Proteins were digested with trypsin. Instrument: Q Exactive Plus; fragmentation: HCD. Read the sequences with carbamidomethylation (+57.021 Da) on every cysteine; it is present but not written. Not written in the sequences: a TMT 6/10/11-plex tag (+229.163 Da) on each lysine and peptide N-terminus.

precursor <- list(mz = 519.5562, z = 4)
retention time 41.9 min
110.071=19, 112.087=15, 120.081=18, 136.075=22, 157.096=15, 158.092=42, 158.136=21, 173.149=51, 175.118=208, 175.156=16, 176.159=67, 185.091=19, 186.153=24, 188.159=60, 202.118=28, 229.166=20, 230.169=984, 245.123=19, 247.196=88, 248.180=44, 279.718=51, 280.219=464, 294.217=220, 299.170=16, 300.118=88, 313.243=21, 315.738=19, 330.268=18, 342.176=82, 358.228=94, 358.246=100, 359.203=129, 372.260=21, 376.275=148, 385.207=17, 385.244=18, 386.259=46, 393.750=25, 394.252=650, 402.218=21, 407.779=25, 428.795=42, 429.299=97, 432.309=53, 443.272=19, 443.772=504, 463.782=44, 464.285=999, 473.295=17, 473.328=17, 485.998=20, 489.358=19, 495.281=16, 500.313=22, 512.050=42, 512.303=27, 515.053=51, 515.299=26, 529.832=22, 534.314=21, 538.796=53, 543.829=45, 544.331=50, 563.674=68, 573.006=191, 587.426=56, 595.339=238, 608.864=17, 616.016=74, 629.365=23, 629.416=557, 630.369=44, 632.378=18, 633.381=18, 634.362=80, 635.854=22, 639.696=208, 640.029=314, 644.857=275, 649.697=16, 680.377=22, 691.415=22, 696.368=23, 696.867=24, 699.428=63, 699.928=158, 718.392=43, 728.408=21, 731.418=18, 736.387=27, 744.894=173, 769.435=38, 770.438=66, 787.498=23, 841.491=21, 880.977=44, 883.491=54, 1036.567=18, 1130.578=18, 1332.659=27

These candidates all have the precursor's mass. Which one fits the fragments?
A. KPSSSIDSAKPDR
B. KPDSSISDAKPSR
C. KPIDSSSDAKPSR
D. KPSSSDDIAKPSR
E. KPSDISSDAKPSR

Answer: E, KPSDISSDAKPSR.

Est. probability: 99%
Labelled peaks:
112.09	imm. R-NH3
158.09	y1-NH3
175.12	y1
230.17	intact tag
245.12	y2-NH3
294.22	b1 2+
300.12	internal PSD
342.18	y3-NH3
359.20	y3
385.24	y5-H2O 2+
386.26	b3 2+
394.25	y5 2+
443.77	b4 2+
495.28	y7 2+
500.31	b5 2+
515.05	p-H2O 4+
515.30	p-NH3 4+
538.80	y8 2+
543.83	b6 2+
544.33	internal DAK
573.01	b10 3+
587.43	b1
595.34	y9 2+
634.36	b12 3+
635.85	b8-H2O 2+
644.86	b8 2+
680.38	b9 2+
696.37	y11 2+
696.87	y11 2+ 13C
699.43	y4-NH3
736.39	y12-NH3 2+
744.89	y12 2+
787.50	y5